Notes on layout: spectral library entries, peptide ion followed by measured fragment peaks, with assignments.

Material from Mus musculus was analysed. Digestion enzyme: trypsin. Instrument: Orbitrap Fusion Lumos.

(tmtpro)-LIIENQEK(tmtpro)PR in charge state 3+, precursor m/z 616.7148
102.056, 120 immonium E
104.054, 196
110.072, 999
120.071, 106
120.082, 123
136.076, 265
159.093, 386
175.120, 537 y1+
230.172, 279
272.175, 107 y2+
305.217, 238 whole tag
323.226, 586
338.182, 147
343.211, 338
354.226, 100
388.292, 156
418.304, 125 b1+
433.278, 155
451.324, 330
476.318, 116
490.296, 239
531.385, 138 b2+
544.841, 163
608.300, 113
648.372, 107
677.384, 103
715.928, 103 y9++
749.322, 180
771.378, 108
772.383, 120
846.498, 124
847.004, 216
847.520, 108
1077.607, 250
1204.683, 99 y7+
1317.737, 156 y8+
1430.819, 130 y9+
1535.891, 134
1537.903, 263
1539.897, 170
Probability: 98%

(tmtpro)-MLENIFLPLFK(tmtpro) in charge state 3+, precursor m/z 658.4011
120.081, 999 immonium F
183.150, 280 int LP-CO
186.089, 57
200.140, 46
211.145, 117 int LP
215.141, 54
230.171, 113
302.173, 49
305.216, 138 whole tag
388.291, 51
404.768, 43 y4++
415.279, 38
418.302, 133
436.255, 160 b1+
451.321, 419 y1+
531.385, 109
533.325, 101
549.342, 244 b2+
565.364, 151
588.408, 59
598.391, 428 y2+
646.415, 102
678.385, 270 b3+
688.471, 57
711.477, 126 y3+
712.439, 141
716.465, 618
717.449, 393
764.431, 75 a4+
792.428, 966 b4+
801.555, 43
808.529, 302 y4+
829.549, 220
836.529, 34
864.518, 242
877.510, 83
905.511, 297 b5+
928.626, 37
963.589, 39
1052.581, 79 b6+
Probability: 99%